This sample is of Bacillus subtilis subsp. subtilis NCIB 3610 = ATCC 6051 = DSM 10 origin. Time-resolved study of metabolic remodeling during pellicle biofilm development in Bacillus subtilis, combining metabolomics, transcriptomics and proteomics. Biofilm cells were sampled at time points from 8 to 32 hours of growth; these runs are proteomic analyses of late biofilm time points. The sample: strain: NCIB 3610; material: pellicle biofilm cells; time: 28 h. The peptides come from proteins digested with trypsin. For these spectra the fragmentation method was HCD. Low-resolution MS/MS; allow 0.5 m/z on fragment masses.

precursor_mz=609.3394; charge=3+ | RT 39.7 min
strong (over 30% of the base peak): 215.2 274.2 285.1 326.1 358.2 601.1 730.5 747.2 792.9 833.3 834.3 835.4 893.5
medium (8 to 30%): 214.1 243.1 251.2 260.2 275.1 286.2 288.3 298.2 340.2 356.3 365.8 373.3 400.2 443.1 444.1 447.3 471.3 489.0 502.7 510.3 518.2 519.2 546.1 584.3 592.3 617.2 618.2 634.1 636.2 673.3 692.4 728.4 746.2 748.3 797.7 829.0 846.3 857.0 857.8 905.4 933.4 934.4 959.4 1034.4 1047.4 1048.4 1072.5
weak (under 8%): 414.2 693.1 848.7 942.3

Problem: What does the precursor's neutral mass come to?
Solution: M = (m/z − 1.00728) × 3 = 1824.996 Da.

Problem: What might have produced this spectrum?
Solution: LEEALTSREPVVIDVR
Probability correct: 0.99

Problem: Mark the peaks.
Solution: y2 at 274.2 | y14^2 at 792.9 | y5 at 601.1 | a2 at 215.2 | b2 at 243.1 | y11^2 at 636.2 | y5-17 at 584.3 | y15^2 at 857.0 | b4 at 443.1 | y12^2 at 692.4

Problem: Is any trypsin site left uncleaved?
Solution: Uncut after R8; total 1.

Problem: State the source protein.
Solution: Acetolactate synthase large subunit (ilvB, P37251), residues 534 to 549.